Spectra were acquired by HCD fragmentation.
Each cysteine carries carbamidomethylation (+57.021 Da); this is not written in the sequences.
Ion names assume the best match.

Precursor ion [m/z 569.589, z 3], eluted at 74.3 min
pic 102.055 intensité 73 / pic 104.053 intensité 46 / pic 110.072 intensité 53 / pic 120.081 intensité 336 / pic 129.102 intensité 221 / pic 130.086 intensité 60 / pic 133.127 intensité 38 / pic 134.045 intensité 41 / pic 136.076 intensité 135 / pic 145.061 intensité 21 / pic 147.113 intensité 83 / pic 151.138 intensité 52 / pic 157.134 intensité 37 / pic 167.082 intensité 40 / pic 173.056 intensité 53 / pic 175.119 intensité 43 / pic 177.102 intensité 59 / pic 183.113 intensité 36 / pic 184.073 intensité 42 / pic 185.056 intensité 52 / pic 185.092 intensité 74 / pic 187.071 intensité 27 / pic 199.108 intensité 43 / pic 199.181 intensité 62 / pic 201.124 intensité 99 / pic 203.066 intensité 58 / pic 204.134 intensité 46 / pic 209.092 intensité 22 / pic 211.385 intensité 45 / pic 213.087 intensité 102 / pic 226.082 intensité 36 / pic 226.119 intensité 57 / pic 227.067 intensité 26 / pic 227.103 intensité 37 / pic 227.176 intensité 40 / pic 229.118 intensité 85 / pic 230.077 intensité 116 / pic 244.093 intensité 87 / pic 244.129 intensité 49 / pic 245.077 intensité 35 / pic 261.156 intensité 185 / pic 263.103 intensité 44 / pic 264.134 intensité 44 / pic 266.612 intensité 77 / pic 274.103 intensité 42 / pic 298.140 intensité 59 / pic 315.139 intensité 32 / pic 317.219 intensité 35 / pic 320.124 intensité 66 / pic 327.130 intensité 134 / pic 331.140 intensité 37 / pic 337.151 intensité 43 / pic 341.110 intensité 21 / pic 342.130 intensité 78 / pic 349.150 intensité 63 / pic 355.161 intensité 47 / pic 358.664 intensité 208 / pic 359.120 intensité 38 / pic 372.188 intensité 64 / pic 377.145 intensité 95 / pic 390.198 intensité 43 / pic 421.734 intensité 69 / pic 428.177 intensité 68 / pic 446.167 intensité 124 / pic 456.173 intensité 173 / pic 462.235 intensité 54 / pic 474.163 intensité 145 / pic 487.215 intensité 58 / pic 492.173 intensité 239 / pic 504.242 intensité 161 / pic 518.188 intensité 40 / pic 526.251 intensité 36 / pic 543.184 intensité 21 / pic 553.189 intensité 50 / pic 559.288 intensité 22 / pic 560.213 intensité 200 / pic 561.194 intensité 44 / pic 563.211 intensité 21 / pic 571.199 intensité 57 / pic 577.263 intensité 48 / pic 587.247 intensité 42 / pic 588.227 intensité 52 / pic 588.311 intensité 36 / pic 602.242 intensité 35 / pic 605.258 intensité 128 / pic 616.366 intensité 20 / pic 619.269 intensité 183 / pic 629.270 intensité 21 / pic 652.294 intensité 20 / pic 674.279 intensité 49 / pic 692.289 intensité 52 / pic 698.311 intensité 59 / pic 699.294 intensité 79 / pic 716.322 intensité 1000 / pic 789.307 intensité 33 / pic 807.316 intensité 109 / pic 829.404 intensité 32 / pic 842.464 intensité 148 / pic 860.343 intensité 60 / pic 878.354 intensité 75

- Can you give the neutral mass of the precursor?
  It comes to 1705.745 Da, via (m/z − 1.00728) × 3.

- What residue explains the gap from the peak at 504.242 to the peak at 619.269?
  Gap of 115.027 observed, consistent with residue mass 115.027 for aspartate (D).

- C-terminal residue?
  Lysine, symbol K.

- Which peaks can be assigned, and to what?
  y1+ 147.113, y2+ 261.156, y3+ 390.198, y4+ 504.242, y5+ 619.269, y6+ 716.322, y6++ 358.664, y7+ 829.404, b2+ 173.056, b3+ 230.077, b4+ 377.145, b5+ 492.173, b6+ 605.258, b7+ 692.289, b8+ 807.316, b9+ 878.354, y1-H2O+ 129.102, y1-NH3+ 130.086, y2-NH3+ 244.129, y3-H2O+ 372.188, y4-NH3+ 487.215, y5-NH3+ 602.242, y6-H2O+ 698.311, y6-NH3+ 699.294, b5-H2O+ 474.163, b6-H2O+ 587.247, b7-H2O+ 674.279, b8-H2O+ 789.307, b9-H2O+ 860.343, a2+ 145.061, a4+ 349.150, a6+ 577.263, internal LS-H2O 183.113, internal SD-H2O 185.056, internal PD-CO 185.092, internal DA 187.071, internal LS 201.124, internal SD 203.066, internal PD 213.087, internal NE-H2O 226.082, internal DL 229.118, internal NE 244.093, internal FD 263.103, internal SDA 274.103, internal GFD 320.124, internal PDN 327.130, internal DNE-H2O 341.110, internal DNE 359.120, internal PDNE 456.173, imm E 102.055, imm F 120.081

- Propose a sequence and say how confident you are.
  {"DGGFDLSDALPDNENK": "99%"}

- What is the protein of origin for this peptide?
  CD99 antigen (CD99, P14209), residues 23 to 38.

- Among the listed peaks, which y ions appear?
  y1, y2, y3, y4, y5, y6 and y7.

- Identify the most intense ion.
  m/z 716.322 is assigned as y6+, that is, the last 6 residues (PDNENK), charge 1+.